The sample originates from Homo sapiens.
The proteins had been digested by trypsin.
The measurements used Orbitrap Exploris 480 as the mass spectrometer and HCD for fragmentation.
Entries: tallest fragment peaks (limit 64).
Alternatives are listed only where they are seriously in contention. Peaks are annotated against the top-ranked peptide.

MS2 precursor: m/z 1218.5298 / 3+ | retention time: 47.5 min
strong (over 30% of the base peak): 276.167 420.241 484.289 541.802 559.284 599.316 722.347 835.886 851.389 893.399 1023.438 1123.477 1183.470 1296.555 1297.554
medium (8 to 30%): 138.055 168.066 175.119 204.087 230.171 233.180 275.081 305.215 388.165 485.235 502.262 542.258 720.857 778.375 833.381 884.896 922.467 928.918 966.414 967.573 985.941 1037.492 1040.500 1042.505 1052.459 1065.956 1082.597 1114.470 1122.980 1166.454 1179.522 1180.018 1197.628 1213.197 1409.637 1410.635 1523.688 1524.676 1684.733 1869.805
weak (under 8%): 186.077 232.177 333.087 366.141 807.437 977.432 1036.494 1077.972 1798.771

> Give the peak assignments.
1183.470	y10
851.389	y7
599.316	b5 2+
559.284	y5
893.399	b11 2+
1023.438	y9
276.167	y2
1297.554	y11 13C
1296.555	y11
722.347	y6
1123.477	b15 2+ 13C
541.802	b4 2+
835.886	b10 2+
420.241	b1
484.289	b3 2+
778.375	b9 2+
175.119	y1
1197.628	b5
985.941	b13 2+
502.262	y4
928.918	b12 2+
1122.980	b15 2+
1410.635	y12 13C
1180.018	b16 2+ 13C
1114.470	b15-NH3 2+
1409.637	y12
1523.688	y13
1082.597	b4
275.081	internal-NC(cam)
966.414	y8
967.573	b3
542.258	y5-NH3
485.235	y4-NH3
1065.956	b14 2+
833.381	y7-H2O
720.857	b8 2+
305.215	cleaved tag
1179.522	b16 2+
388.165	internal-C(cam)NL
333.087	internal-C(cam)GD
977.432	b13-NH3 2+

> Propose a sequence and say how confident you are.
(tmtpro)-DK(tmtpro)DDDGGEDDDANC(cam)NLIC(cam)GDEYGPETR
Conf.: 0.99

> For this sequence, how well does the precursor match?
m/z (calc) = 1218.5294; error = +0.4 ppm.

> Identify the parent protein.
ATP-dependent RNA helicase A (DHX9, Q08211), residues 595 to 621.

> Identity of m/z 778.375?
Ion: b9 2+. m/z: 778.375. Corresponds to the first 9 residues (DKDDDGGED), charge 2+.

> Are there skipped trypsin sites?
n = 1; after K2.